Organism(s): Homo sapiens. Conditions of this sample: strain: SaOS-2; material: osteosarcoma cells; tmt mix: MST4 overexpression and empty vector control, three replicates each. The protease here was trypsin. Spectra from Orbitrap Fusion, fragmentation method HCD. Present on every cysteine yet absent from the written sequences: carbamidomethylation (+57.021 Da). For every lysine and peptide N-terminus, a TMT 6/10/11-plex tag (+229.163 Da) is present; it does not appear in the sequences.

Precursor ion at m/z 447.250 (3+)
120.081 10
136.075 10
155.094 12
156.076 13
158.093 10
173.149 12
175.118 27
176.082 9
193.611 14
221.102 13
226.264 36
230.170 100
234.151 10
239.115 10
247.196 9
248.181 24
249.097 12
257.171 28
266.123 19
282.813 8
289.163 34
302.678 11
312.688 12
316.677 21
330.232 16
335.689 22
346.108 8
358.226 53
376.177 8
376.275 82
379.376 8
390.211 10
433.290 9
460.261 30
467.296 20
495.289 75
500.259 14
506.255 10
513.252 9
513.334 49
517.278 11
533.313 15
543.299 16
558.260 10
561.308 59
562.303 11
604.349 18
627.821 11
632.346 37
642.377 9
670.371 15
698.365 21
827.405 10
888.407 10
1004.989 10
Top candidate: TETHEHK
Chance of being right: 95%
Modified residues: only the fixed ones; Monoisotopic mass: 1338.7298 Da; Matched intensity: 39%; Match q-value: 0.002; Protein's organism: Homo sapiens; Neutral mass: 1338.728 Da; Stretches of unproven order: T1-E2
What each peak is: 230.170 -> intact tag; 257.171 -> y2++; 312.688 -> y3-H2O++; 376.275 -> y1; 460.261 -> b2; 513.334 -> y2; 533.313 -> a3; 543.299 -> b3-H2O; 561.308 -> b3; 642.377 -> y3; 670.371 -> p++; 698.365 -> b4; 827.405 -> b5